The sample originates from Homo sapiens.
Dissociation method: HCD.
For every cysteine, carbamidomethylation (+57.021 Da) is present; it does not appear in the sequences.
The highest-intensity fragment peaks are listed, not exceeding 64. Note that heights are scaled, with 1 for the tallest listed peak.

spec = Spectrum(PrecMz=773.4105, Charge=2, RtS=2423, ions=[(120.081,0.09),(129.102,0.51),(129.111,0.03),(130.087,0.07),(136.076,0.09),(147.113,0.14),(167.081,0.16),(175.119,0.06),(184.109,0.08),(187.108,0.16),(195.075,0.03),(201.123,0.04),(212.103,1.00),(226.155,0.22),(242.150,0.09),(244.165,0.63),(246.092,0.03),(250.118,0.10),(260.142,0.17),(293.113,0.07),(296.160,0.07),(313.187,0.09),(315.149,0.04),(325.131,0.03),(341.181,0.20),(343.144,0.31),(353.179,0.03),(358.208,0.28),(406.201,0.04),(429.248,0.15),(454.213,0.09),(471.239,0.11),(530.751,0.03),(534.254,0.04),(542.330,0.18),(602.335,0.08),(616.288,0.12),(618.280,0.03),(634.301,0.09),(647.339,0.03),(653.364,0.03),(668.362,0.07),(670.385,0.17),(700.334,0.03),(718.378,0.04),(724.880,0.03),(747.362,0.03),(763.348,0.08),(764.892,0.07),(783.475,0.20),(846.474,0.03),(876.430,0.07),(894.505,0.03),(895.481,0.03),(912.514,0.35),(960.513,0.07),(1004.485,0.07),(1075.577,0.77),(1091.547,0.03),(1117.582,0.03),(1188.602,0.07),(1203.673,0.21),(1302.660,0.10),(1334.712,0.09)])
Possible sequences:
1. PNMKYELQLANPK: firm
Matched intensity: 86%
Bonds covered: 12 of 12
From protein: Pre-mRNA-processing-splicing factor 8 (PRPF8, Q6P2Q9)
Protein positions: 2290-2302
Measured neutral mass: 1544.806 Da
Peak labels:
ion	m/z
y_1	147.113
y_2	244.165
y_3	358.208
y_4	429.248
y_5	542.330
y_6	670.385
y_7	783.475
y_8	912.514
y_9	1075.577
y_10	1203.673
y_10(2+)	602.335
y_11	1334.712
y_12(2+)	724.880
b_2	212.103
b_3	343.144
b_4	471.239
b_5	634.301
b_6	763.348
b_7	876.430
b_8	1004.485
b_9	1117.582
b_10	1188.602
b_11	1302.660
y_1-H2O	129.102
y_1-NH3	130.087
y_2-H2O	226.155
y_3-NH3	341.181
y_6-NH3	653.364
y_8-H2O	894.505
y_8-NH3	895.481
b_2-NH3	195.075
b_3-H2O	325.131
b_4-NH3	454.213
b_5-H2O	616.288
a_2	184.109
a_3	315.149
p-NH3(2+)	764.892
internal-LQ	242.150
internal-NM	246.092
internal-MK	260.142
internal-YE	293.113
internal-QLA	313.187
internal-YELQ	534.254
imm Y	136.076